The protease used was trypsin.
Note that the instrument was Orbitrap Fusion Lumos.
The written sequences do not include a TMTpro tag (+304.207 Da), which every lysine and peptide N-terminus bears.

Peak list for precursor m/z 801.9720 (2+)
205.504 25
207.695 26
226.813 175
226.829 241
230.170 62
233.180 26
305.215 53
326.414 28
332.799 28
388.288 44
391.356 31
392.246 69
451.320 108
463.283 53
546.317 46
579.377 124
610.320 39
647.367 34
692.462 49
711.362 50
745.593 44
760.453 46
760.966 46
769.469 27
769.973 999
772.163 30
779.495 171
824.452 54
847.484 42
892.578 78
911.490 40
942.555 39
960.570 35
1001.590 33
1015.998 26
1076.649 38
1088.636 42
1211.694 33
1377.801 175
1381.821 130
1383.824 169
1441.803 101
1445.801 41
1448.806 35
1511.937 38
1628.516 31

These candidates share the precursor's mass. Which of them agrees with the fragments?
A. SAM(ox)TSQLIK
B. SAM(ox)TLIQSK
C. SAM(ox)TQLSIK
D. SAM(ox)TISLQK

Choice D (SAM(ox)TISLQK). b and y ion matches: 7 for A, 9 for B, 7 for C and 12 for D.

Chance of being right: 99%
Assignments: 305.215 -> whole tag, 392.246 -> b1, 451.320 -> y1, 463.283 -> b2, 546.317 -> b3-64, 579.377 -> y2, 610.320 -> b3, 647.367 -> b4-64, 692.462 -> y3, 711.362 -> b4, 760.453 -> b5-64, 769.973 -> p-64(2+), 779.495 -> y4, 824.452 -> b5, 847.484 -> b6-64, 892.578 -> y5, 911.490 -> b6, 960.570 -> b7-64, 1211.694 -> y8